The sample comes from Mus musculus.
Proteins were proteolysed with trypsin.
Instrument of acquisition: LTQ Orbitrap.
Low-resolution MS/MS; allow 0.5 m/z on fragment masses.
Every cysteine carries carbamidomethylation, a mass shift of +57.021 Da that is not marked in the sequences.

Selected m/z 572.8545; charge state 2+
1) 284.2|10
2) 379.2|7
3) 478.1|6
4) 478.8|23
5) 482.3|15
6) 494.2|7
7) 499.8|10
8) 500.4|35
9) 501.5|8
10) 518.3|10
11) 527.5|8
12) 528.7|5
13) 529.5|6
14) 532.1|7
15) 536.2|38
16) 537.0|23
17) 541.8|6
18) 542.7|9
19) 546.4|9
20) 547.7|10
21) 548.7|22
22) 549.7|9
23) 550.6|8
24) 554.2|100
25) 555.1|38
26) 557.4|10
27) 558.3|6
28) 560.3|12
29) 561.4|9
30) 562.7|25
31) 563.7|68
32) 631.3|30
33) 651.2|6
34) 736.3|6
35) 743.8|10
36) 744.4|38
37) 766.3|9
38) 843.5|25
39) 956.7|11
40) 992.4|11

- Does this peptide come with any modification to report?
  Yes, modified as follows: a heavy SILAC label on K10.

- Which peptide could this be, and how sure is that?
  STLVLHDLLK(+6.02)
Posterior probability: 99%
Alternatives: -

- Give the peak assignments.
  {"b3-H2O": 284.2, "y3": 379.2, "y8++": 478.8, "y4": 494.2, "y9++": 529.5, "precursor-H2O++": 563.7, "y5": 631.3, "b6": 651.2, "y6": 744.4, "b7": 766.3, "y7": 843.5, "y8": 956.7, "b9": 992.4}